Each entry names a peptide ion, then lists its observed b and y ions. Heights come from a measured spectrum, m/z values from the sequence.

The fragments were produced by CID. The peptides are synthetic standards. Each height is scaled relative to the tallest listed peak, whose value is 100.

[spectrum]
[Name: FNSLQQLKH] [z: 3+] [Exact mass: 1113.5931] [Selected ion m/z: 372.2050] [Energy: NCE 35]
Ion m/z|relative abundance|assignment
156.077|6|y1
199.132|1|y3 2+
262.119|26|b2
263.161|5|y4 2+
284.172|1|y2
327.190|9|y5 2+
349.151|2|b3
383.732|10|y6 2+
397.256|1|y3
427.248|100|y7 2+
462.235|1|b4
480.269|2|b8 2+
484.270|54|y8 2+
525.314|1|y4
590.293|1|b5
653.373|1|y5
718.352|1|b6
766.457|1|y6
831.436|1|b7

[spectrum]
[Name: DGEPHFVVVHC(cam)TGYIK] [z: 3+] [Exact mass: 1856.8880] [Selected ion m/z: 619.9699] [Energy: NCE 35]
Ion m/z|relative abundance|assignment
212.134|1|y3 2+
260.197|1|y2
302.098|4|b3
342.143|2|b6 2+
371.184|1|y6 2+
399.151|1|b4
423.260|1|y3
439.713|5|y7 2+
441.211|2|b8 2+
489.247|20|y8 2+
490.745|100|b9 2+
536.210|4|b5
538.781|3|y9 2+
559.275|8|b10 2+
588.316|12|y10 2+
639.290|4|b11 2+
661.850|14|y11 2+
683.278|2|b6
689.814|1|b12 2+
718.325|2|b13 2+
730.379|52|y12 2+
741.360|10|y6
778.906|74|y13 2+
782.347|4|b7
799.856|10|b14 2+
856.398|10|b15 2+
871.938|2|y15 2+
878.419|21|y7
881.415|5|b8
977.487|2|y8
980.484|25|b9
1076.556|1|y9
1117.542|1|b10
1175.624|1|y10
1322.693|1|y11

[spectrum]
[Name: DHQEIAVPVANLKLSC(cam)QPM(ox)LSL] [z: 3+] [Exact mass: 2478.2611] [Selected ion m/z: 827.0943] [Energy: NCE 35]
Ion m/z|relative abundance|assignment
253.093|1|b2
312.143|1|b5 2+
332.218|1|y3
347.661|1|b6 2+
381.152|1|b3
397.196|1|b7 2+
479.253|1|y4
495.256|2|b9 2+
510.194|2|b4
530.775|2|b10 2+
576.306|31|y5
587.796|3|b11 2+
623.278|5|b5
644.338|9|b12 2+
653.349|2|y11 2+
694.315|5|b6
704.365|11|y6
708.386|7|b13 2+
710.370|4|y12 2+
745.889|6|y13 2+
764.928|8|b14 2+
793.384|21|b7
795.423|4|y14 2+
808.444|18|b15 2+
843.950|6|y15 2+
864.395|4|y7
888.459|25|b16 2+
890.437|2|b8
893.484|2|y16 2+
929.002|1|y17 2+
951.427|5|y8
952.488|100|b17 2+
985.544|1|y18 2+
989.505|3|b9
1001.015|2|b18 2+
1060.542|3|b10
1064.511|5|y9
1074.532|18|b19 2+
1131.074|23|b20 2+
1174.585|4|b11
1174.590|4|b21 2+
1182.624|1|y21 2+
1192.606|3|y10
1287.669|2|b12
1305.691|1|y11
1415.764|1|b13
1419.733|1|y12
1490.771|1|y13
1528.848|1|b14
1686.892|1|y15
1970.081|1|y18

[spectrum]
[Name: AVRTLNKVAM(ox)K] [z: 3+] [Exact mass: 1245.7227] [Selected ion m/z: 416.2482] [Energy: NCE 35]
Ion m/z|relative abundance|assignment
147.113|6|y1
164.111|1|b3 2+
171.113|7|b2
183.096|1|y3 2+
232.631|9|y4 2+
271.176|2|b5 2+
294.148|8|y2
296.678|13|y5 2+
327.214|12|b3
328.198|7|b6 2+
353.699|11|y6 2+
365.185|80|y3
392.245|15|b7 2+
428.262|20|b4
441.780|67|b8 2+
460.765|4|y8 2+
464.254|100|y4
477.298|8|b9 2+
538.816|25|y9 2+
541.346|32|b5
588.350|7|y10 2+
592.349|15|y5
655.389|48|b6
706.392|5|y6
783.484|14|b7
819.476|1|y7
882.552|1|b8
920.523|1|y8
953.589|1|b9

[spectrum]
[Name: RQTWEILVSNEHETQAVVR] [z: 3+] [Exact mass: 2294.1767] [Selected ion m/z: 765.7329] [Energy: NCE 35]
Ion m/z|relative abundance|assignment
274.187|8|y2
285.167|5|b2
351.172|2|b5 2+
373.256|7|y3
386.215|3|b3
407.714|6|b6 2+
444.293|18|y4
464.256|11|b7 2+
470.254|35|y8 2+
534.775|9|y9 2+
557.306|8|b9 2+
572.294|29|b4
572.352|29|y5
591.797|22|y10 2+
614.328|14|b10 2+
635.313|48|y11 2+
673.399|100|y6
678.849|13|b11 2+
701.337|52|b5
741.389|13|y13 2+
747.378|66|b12 2+
797.931|11|y14 2+
802.442|81|y7
811.900|24|b13 2+
814.421|64|b6
862.424|19|b14 2+
862.452|19|y15 2+
926.453|11|b15 2+
927.505|56|b7
939.501|65|y8
955.492|6|y16 2+
961.971|28|b16 2+
1006.016|9|y17 2+
1011.506|37|b17 2+
1026.573|62|b8
1068.543|19|y9
1070.045|10|y18 2+
1113.605|14|b9
1182.586|10|y10
1227.648|20|b10
1269.618|40|y11
1356.691|38|b11
1368.687|6|y12
1481.771|2|y13
1493.750|1|b12
1594.855|1|y14

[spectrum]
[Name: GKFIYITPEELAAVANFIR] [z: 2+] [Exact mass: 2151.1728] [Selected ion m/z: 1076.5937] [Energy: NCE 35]
Ion m/z|relative abundance|assignment
333.192|1|b3
435.271|1|y3
446.276|6|b4
525.287|1|b9 2+
549.314|3|y4
552.314|1|y10 2+
589.808|1|b10 2+
609.340|10|b5
620.352|14|y5
646.350|1|b11 2+
665.362|2|y12 2+
715.886|1|y13 2+
717.387|1|b13 2+
719.420|6|y6
722.424|22|b6
766.922|1|b14 2+
772.428|1|y14 2+
790.457|8|y7
802.440|1|b15 2+
823.471|34|b7
859.462|1|b16 2+
861.494|8|y8
910.501|1|y16 2+
920.524|1|b8
974.578|6|y9
989.538|1|b18 2+
1048.083|1|y18 2+
1049.567|4|b9
1103.621|4|y10
1178.609|3|b10
1232.663|2|y11
1291.693|4|b11
1329.716|100|y12
1362.730|4|b12
1430.764|67|y13
1433.767|7|b13
1532.836|7|b14
1543.848|21|y14
1603.873|2|b15
1706.911|14|y15
1717.916|1|b16
1819.995|2|y16
1864.984|1|b17
1967.064|1|y17
1978.068|1|b18

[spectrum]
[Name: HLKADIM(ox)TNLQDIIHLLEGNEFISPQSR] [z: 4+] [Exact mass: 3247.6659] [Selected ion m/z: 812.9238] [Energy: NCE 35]
Ion m/z|relative abundance|assignment
244.135|1|y4 2+
251.150|2|b2
262.151|1|y2
283.158|1|b5 2+
287.651|1|y5 2+
309.497|1|b8 3+
344.193|2|y6 2+
347.511|1|b9 3+
379.245|1|b3
385.206|1|b10 3+
390.210|2|y3
413.218|1|b7 2+
417.727|4|y7 2+
450.282|1|b4
463.742|1|b8 2+
466.234|1|b12 3+
482.248|1|y8 2+
487.262|39|y4
503.929|1|b13 3+
520.763|1|b9 2+
539.270|1|y9 2+
541.624|1|b14 3+
565.309|2|b5
574.294|100|y5
577.305|6|b10 2+
580.641|1|y15 3+
587.310|7|b15 3+
618.335|1|y16 3+
625.005|13|b16 3+
632.302|4|y11 2+
641.335|2|b11 2+
662.700|6|b17 3+
678.393|3|b6
687.378|53|y6
698.848|6|b12 2+
699.364|4|y18 3+
705.714|22|b18 3+
724.721|8|b19 3+
745.386|2|y13 2+
755.390|8|b13 2+
762.735|8|b20 3+
775.073|2|y20 3+
805.749|6|b21 3+
811.932|1|b14 2+
825.429|2|b7
834.447|38|y7
854.772|73|b22 3+
870.457|2|y15 2+
880.462|6|b15 2+
892.467|89|b23 3+
895.462|2|y23 3+
926.476|4|b8
926.999|5|y16 2+
933.804|1|y24 3+
937.004|7|b16 2+
953.828|3|b25 3+
957.483|1|y25 3+
963.489|7|y8
984.513|6|y17 2+
993.546|39|b17 2+
996.515|8|b26 3+
1025.525|4|b27 3+
1037.876|2|y27 3+
1040.519|6|b9
1048.542|8|y18 2+
1058.067|42|b18 2+
1077.532|4|y9
1086.578|14|b19 2+
1105.084|3|y19 2+
1134.554|7|y10
1143.599|12|b20 2+
1153.603|3|b10
1162.106|2|y20 2+
1208.120|34|b21 2+
1212.630|2|y21 2+
1263.596|4|y11
1281.655|24|b22 2+
1281.662|24|b11
1338.197|3|b23 2+
1342.689|1|y23 2+
1376.680|1|y12
1381.713|2|b24 2+
1396.689|1|b12
1435.721|1|y25 2+
1489.765|1|y13
1499.769|1|y26 2+
1509.773|1|b13
1622.857|1|b14
1626.823|1|y14

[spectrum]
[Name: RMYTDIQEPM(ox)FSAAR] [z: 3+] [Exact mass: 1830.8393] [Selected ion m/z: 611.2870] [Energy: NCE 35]
Ion m/z|relative abundance|assignment
175.119|2|y1
226.110|1|b3 2+
246.156|3|y2
276.150|1|y5 2+
288.149|1|b2
317.193|6|y3
349.668|2|y6 2+
390.689|14|b6 2+
398.195|100|y7 2+
404.225|11|y4
451.212|8|b3
454.718|37|b7 2+
462.716|9|y8 2+
519.240|63|b8 2+
526.745|11|y9 2+
551.294|11|y5
552.260|6|b4
583.287|11|y10 2+
641.284|4|b10 2+
667.287|20|b5
691.324|1|y12 2+
698.329|4|y6
714.818|7|b11 2+
758.334|6|b12 2+
780.371|24|b6
793.853|3|b13 2+
795.382|63|y7
838.376|33|y14 2+
908.429|17|b7
924.424|15|y8
1037.472|29|b8
1052.483|2|y9
1134.525|1|b9
1281.560|1|b10

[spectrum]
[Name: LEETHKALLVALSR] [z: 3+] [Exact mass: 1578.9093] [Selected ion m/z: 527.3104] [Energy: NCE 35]
Ion m/z|relative abundance|assignment
175.119|2|y1
188.121|1|y3 2+
223.640|1|y4 2+
243.134|19|b2
262.151|6|y2
273.174|3|y5 2+
305.645|1|b5 2+
329.716|2|y6 2+
369.693|2|b6 2+
372.177|4|b3
375.235|29|y3
386.258|1|y7 2+
405.211|5|b7 2+
446.272|87|y4
461.753|34|b8 2+
473.224|4|b4
485.824|7|y9 2+
518.295|57|b9 2+
545.341|68|y5
554.353|21|y10 2+
567.830|58|b10 2+
603.348|24|b11 2+
604.877|10|y11 2+
610.283|6|b5
658.425|29|y6
659.890|25|b12 2+
669.399|100|y12 2+
703.406|3|b13 2+
733.920|16|y13 2+
738.378|4|b6
771.509|8|y7
809.415|6|b7
842.546|5|y8
922.499|8|b8
970.641|1|y9
1035.583|4|b9
1107.700|1|y10
1134.652|1|b10
1205.689|1|b11
1208.747|1|y11

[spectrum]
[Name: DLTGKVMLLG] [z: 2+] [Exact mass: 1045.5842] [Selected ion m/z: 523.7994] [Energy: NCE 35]
Ion m/z|relative abundance|assignment
189.123|6|y2
229.118|8|b2
258.145|1|b5 2+
302.207|3|y3
330.166|4|b3
359.220|1|y7 2+
373.199|1|b7 2+
387.187|1|b4
429.741|8|b8 2+
433.248|6|y4
486.283|100|b9 2+
515.282|49|b5
532.316|1|y5
614.351|4|b6
660.411|1|y6
717.433|9|y7
745.391|5|b7
818.480|25|y8
858.475|26|b8
931.565|1|y9
971.559|1|b9

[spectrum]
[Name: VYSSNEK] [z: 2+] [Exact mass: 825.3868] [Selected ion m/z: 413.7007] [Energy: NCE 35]
Ion m/z|relative abundance|assignment
147.113|1|y1
239.119|1|y4 2+
263.139|33|b2
276.155|1|y2
350.171|3|b3
364.167|1|y6 2+
390.198|1|y3
437.203|1|b4
477.230|4|y4
551.246|1|b5
564.262|100|y5
680.289|1|b6
727.326|9|y6

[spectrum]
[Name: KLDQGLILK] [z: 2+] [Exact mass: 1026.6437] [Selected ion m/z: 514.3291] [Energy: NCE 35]
Ion m/z|relative abundance|assignment
147.113|4|y1
242.186|15|b2
243.140|3|b4 2+
260.197|28|y2
271.650|1|b5 2+
272.197|1|y5 2+
328.192|1|b6 2+
336.226|1|y6 2+
357.213|41|b3
373.281|12|y3
384.734|1|b7 2+
450.282|2|y8 2+
485.272|6|b4
486.365|9|y4
542.293|2|b5
543.386|17|y5
655.377|24|b6
671.445|54|y6
768.461|57|b7
786.472|96|y7
881.545|54|b8
899.556|100|y8

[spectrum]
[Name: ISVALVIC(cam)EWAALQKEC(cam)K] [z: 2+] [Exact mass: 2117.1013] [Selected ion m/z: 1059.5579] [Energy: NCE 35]
Ion m/z|relative abundance|assignment
300.192|2|b3
307.143|5|y2
371.229|6|b4
436.186|7|y3
484.313|5|b5
564.281|21|y4
567.292|2|y9 2+
583.381|13|b6
692.340|19|y5
696.465|6|b7
711.829|3|y11 2+
768.371|12|y12 2+
805.424|33|y6
817.905|16|y13 2+
841.969|4|b15 2+
856.496|8|b8
874.447|19|y14 2+
876.461|56|y7
906.490|4|b16 2+
909.966|17|y15 2+
947.498|47|y8
959.500|18|y16 2+
985.539|9|b9
986.505|14|b17 2+
1003.016|11|y17 2+
1133.577|52|y9
1171.618|6|b10
1242.655|12|b11
1262.620|30|y10
1313.692|14|b12
1422.650|92|y11
1426.776|8|b13
1535.734|100|y12
1554.835|5|b14
1634.803|36|y13
1682.930|1|b15
1747.887|8|y14
1811.972|15|b16
1818.924|3|y15
1972.003|2|b17